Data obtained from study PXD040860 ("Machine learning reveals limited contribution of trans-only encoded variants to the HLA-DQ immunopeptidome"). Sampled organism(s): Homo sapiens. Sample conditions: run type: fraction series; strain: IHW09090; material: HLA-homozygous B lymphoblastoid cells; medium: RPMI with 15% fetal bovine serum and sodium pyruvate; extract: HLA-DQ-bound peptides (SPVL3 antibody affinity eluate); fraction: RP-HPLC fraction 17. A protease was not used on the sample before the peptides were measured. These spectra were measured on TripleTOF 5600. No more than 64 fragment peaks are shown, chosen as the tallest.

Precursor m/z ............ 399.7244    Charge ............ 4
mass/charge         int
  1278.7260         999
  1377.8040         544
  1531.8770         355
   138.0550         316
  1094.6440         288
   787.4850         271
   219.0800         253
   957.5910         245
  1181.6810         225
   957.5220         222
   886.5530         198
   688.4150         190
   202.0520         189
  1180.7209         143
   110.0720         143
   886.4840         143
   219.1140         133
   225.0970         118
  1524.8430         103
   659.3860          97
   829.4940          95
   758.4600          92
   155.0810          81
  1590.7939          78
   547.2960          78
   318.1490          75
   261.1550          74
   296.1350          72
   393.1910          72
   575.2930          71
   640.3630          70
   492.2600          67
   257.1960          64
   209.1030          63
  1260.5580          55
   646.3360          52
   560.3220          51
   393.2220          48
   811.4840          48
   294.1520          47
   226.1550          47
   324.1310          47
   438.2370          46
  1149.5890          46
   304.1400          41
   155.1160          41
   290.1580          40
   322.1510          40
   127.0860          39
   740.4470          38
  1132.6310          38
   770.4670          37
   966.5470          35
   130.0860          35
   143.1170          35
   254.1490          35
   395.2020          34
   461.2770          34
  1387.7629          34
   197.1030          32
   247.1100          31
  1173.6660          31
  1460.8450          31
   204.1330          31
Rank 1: AM[+15.9949]VPSHAVVARTVGGK
ID confidence: high
Calculated monoisotopic mass: 1594.8613 Da | Backbone bonds with an ion: 12 of 15 | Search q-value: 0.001 | Source protein: Serotransferrin (TF, Q29443) | Residues: 267-282 | Taxon: Bos taurus | Measured neutral mass: 1594.868 Da
Peaks accounted for:
  1278.7260 y_13
  1377.8040 y_14
  1094.6440 y_11
  787.4850 y_8
  219.0800 b_2
  957.5910 y_10
  1181.6810 y_12
  886.5530 y_9
  688.4150 y_7
  110.0720 H immonium
  1524.8430 y_15
  155.0810 b_2-CH4SO
  318.1490 b_3
  261.1550 y_3
  296.1350 int(SHA)
  393.1910 int(PSHA)
  575.2930 b_6-CH4SO
  492.2600 int(PSHAV)
  209.1030 int(HA)
  646.3360 b_7-CH4SO
  438.2370 b_5-CH4SO
  304.1400 int(PSH-H2O)
  290.1580 a_3
  322.1510 int(PSH)
  770.4670 y_8-NH3
  130.0860 y_1-NH3
  254.1490 b_3-CH4SO
  461.2770 y_5
  247.1100 int(M[+15.9949]V)
  1460.8450 y_15-CH4SO
  204.1330 y_2